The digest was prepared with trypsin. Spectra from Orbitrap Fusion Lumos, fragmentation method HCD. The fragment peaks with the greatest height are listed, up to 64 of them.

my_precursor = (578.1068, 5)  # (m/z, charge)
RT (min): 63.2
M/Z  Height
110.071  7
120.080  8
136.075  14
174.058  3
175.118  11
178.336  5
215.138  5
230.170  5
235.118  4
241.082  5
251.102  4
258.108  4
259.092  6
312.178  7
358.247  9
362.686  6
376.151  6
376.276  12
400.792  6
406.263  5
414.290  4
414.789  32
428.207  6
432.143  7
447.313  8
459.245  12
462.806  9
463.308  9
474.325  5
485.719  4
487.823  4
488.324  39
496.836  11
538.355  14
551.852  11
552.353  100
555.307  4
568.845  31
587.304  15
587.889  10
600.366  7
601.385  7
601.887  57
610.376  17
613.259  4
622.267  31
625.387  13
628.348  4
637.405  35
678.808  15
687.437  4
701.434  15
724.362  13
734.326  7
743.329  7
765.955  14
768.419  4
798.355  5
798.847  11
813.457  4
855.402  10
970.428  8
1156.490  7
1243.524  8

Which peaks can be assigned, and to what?
175.118 = y1 +R | 312.178 = y2 +H | 459.245 = y3 +F | 587.304 = y4 +Q | 724.362 = y5 +H | 362.686 = y5^2+ | 855.402 = y6 +M | 428.207 = y6^2+ | 970.428 = y7 +D | 485.719 = y7^2+ | 1156.490 = y9 +GE | 1243.524 = y10 +S | 622.267 = y10^2+ | 678.808 = y11^2+ +L | 743.329 = y12^2+ +E | 358.247 = b2^2+ +(+229.16)-QK(+229.16) | 414.789 = b3^2+ +I | 488.324 = b4^2+ +F | 552.353 = b5^2+ +Q | 601.887 = b6^2+ +V | 637.405 = b7^2+ +A | 701.434 = b8^2+ +Q | 765.955 = b9^2+ +E | 613.259 = y10-H2O^2+ | 734.326 = y12-H2O^2+ | 798.355 = y13-H2O^2+ | 798.847 = y13-NH3^2+ | 258.108 = internal QE | 110.071 = H immonium | 120.080 = F immonium | 230.170 = tag ion

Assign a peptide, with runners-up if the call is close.
(+229.16)-QK(+229.16)IFQVAQELSGEDMHQFHR
Certainty: very high

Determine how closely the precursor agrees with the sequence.
m/z calculated: 578.1075. Resulting error: -1.2 ppm.